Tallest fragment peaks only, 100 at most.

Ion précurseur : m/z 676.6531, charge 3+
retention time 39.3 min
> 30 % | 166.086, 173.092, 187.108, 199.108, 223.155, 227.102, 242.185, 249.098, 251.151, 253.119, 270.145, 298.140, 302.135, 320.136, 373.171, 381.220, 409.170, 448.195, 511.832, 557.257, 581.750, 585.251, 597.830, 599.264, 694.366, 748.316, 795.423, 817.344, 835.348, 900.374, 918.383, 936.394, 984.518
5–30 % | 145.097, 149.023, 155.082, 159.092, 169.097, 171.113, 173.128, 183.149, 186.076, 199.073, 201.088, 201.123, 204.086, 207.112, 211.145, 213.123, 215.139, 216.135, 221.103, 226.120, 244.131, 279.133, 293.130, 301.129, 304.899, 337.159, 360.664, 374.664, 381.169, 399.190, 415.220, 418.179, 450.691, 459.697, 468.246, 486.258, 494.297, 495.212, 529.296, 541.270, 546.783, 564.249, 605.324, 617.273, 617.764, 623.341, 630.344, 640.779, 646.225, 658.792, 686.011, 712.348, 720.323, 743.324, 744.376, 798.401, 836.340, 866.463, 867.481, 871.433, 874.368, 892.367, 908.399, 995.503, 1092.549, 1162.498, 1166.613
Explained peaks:
166.086 y1
253.119 y2
494.297 y4
623.341 y5
795.423 y7
866.463 y8
995.503 y9
1092.549 y10
546.783 y10 2+
249.098 b2
320.136 b3
448.195 b4
585.251 b5
293.130 b5 2+
748.316 b6
374.664 b6 2+
835.348 b7
418.179 b7 2+
936.394 b8
1162.498 b10
581.750 b10 2+
617.273 b11 2+
605.324 y5-H2O
817.344 b7-H2O
409.170 b7-H2O 2+
918.383 b8-H2O
459.697 b8-H2O 2+
658.792 b12-H2O 2+
221.103 a2
557.257 a5
720.323 a6
908.399 a8
226.120 int ATA-H2O
244.131 int ATA
298.140 int PEA
302.135 int EAT
337.159 int HAQ
373.171 int EATA
399.190 int TPEA
415.220 int TAEI
599.264 int PEATAE
Leading candidate: [-17.0265]-QHAQHYSTPEATAEIKSF
Confidence: confident, 99%
PTMs: cyclisation to pyroglutamate on the N-terminus; Elemental formula: C90H130N24O30; Theoretical neutral mass: 2026.9385 Da; Backbone bonds with an ion: 14 of 17; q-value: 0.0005; Source protein: Pupal cuticle protein (HERILL_LOCUS12885, A0A7R8V080); Residues: 19-36; Species: Hermetia illucens; Precursor neutral mass: 2026.937 Da; Residues the ladder does not order: Q1-H2, T12-A13, I15-K16

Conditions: This one is from Hermetia illucens. Experimental condition: material: whole larvae; time: fifth-instar larvae, 24 h after challenge; treatment: untreated control; extract: 8 M urea lysate, ultrafiltration filtrate (peptides). Take into account that no protease digestion was applied to these peptides. Instrument = Q Exactive HF-X; fragmentation = HCD.